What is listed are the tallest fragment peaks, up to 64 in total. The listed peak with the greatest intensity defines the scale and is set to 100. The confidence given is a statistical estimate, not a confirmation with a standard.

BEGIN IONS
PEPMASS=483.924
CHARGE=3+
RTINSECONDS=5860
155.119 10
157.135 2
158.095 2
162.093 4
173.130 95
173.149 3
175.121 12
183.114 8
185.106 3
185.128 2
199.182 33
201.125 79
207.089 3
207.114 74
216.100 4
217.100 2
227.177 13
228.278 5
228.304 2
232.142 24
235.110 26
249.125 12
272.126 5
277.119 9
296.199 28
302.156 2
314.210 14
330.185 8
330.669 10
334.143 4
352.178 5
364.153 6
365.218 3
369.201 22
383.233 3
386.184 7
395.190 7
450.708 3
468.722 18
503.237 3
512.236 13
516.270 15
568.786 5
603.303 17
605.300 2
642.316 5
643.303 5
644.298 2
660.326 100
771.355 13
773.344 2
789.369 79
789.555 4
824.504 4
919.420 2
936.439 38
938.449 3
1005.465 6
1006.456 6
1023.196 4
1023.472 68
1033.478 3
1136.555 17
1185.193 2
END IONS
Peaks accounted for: {"y1": 175.121, "y2": 232.142, "y3": 369.201, "y3^2": 185.106, "y4": 516.270, "y5": 603.303, "y5^2": 302.156, "y6": 660.326, "y6^2": 330.669, "y7": 789.369, "y7^2": 395.190, "y8": 936.439, "y8^2": 468.722, "y9": 1023.472, "y9^2": 512.236, "y10": 1136.555, "y10^2": 568.786, "b2": 201.125, "b3": 314.210, "y1-NH3": 158.095, "y3-NH3": 352.178, "y6-H2O": 642.316, "y6-NH3": 643.303, "y7-H2O": 771.355, "y7-H2O^2": 386.184, "y8-NH3": 919.420, "y9-H2O": 1005.465, "y9-NH3": 1006.456, "y9-H2O^2": 503.237, "b2-H2O": 183.114, "b3-H2O": 296.199, "a2": 173.130, "IL-CO internal": 199.182, "SF-CO internal": 207.114, "SF-H2O internal": 217.100, "IL internal": 227.177, "SF internal": 235.110, "FE-CO internal": 249.125, "FE internal": 277.119, "FEG internal": 334.143, "SFE internal": 364.153}
Peptide call: LSILSFEGSFHGR (0.99)
Theoretical neutral mass: 1448.7412 Da
Explained intensity: 91%
Source protein: (S)-3-amino-2-methylpropionate transaminase (A0A8R2ASE3)
Location: 193-205
Neutral mass: 1448.750 Da
Stretches of unproven order: L1-S2

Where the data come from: Origin (species): Bombyx mori. Experimental condition: material: whole animal; time: egg, freshly laid (white); stage: egg. Protease: trypsin. The instrument was Orbitrap Exploris 480, and the fragmentation method was HCD.